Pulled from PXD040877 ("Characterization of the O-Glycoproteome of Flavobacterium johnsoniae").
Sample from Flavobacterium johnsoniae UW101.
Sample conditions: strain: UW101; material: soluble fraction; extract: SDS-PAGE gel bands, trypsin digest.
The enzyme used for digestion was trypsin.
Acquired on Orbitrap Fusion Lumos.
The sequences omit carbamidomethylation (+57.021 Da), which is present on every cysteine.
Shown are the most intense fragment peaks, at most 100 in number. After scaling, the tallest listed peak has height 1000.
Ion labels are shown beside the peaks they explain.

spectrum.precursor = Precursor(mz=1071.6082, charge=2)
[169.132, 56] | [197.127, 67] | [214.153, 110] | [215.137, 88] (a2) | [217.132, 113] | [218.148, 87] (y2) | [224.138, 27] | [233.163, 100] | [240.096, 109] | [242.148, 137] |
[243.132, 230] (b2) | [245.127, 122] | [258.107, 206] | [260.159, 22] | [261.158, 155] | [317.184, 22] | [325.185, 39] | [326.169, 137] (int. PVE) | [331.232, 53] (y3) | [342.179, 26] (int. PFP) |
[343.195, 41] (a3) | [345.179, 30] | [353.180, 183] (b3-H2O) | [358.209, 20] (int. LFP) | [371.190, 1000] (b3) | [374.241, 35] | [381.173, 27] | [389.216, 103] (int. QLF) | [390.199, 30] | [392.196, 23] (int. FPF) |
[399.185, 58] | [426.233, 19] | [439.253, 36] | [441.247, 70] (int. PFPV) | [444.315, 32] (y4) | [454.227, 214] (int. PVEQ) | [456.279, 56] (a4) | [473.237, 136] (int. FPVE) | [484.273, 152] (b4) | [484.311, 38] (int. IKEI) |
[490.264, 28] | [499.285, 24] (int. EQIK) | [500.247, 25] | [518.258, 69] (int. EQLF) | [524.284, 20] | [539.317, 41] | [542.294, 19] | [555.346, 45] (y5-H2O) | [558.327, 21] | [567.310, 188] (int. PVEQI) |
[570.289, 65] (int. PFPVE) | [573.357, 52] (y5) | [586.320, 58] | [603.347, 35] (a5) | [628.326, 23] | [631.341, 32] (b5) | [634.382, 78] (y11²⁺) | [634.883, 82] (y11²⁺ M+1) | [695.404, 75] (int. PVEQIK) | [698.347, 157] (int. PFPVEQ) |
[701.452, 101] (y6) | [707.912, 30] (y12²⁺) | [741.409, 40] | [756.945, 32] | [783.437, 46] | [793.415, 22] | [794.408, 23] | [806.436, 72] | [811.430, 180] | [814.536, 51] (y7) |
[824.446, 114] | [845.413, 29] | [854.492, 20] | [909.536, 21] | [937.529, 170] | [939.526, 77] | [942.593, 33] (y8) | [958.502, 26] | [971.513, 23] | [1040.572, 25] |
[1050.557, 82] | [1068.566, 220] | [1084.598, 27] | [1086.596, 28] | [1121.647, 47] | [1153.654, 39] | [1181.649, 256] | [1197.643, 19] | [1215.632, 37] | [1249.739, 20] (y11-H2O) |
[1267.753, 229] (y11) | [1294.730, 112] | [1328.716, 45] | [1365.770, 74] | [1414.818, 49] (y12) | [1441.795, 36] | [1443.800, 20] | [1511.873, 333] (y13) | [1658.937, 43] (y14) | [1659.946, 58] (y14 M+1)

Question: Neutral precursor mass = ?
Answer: Taking the proton mass 1.00728 off the m/z and then multiplying by 2 gives 2141.202 Da.

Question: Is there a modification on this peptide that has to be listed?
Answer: No, none to report.

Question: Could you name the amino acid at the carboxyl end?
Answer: K, lysine.

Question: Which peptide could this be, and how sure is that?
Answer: IEQLFPFPVEQIKEIIAK
Confidence: 99%

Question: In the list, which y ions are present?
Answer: y2, y3, y4, y5, y6, y7, y8, y11, y12, y13 and y14.